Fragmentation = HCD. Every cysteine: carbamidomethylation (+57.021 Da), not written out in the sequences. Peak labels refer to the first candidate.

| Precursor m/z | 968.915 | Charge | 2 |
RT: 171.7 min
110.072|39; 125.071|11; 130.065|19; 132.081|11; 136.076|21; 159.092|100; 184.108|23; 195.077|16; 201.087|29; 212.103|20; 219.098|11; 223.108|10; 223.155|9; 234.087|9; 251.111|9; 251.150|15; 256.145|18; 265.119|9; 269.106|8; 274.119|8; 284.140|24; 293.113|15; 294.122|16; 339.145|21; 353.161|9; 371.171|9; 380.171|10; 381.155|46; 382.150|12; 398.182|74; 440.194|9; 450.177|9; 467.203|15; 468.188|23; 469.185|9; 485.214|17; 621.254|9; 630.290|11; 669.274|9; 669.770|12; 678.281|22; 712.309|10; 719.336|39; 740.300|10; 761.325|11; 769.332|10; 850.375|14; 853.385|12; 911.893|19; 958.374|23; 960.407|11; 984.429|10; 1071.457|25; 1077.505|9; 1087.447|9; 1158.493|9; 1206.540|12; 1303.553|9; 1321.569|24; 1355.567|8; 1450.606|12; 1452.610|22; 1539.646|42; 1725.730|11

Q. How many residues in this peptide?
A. The peptide has 16 residues.

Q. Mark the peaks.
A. y2 = 219.098, y6 = 719.336, y7 = 850.375, y9 = 1077.505, y10 = 1206.540, y11 = 1321.569, y12 = 1452.610, y13 = 1539.646, y14 = 1725.730, y15 2+ = 911.893, b2 = 212.103, b3 = 398.182, b4 = 485.214, b9 = 1087.447, b11 = 1355.567, b11 2+ = 678.281, y2-H2O = 201.087, y11-H2O = 1303.553, y13-H2O 2+ = 761.325, b2-NH3 = 195.077, b3-H2O = 380.171, b3-NH3 = 381.155, b4-H2O = 467.203, b4-NH3 = 468.188, b11-H2O 2+ = 669.274, b11-NH3 2+ = 669.770, b13-H2O 2+ = 769.332, a2 = 184.108, prec-NH3 2+ = 960.407, internal-HI-CO = 223.155, internal-HI = 251.150, internal-PW-CO = 256.145, internal-YE-CO = 265.119, internal-MH = 269.106, internal-WS = 274.119, internal-PW = 284.140, internal-YE = 293.113, internal-PWS-H2O = 353.161, internal-PWS = 371.171, H immonium = 110.072, Y immonium = 136.076, W immonium = 159.092

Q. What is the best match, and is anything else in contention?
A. NPWSMDENLMHISYEA (prob. 99%)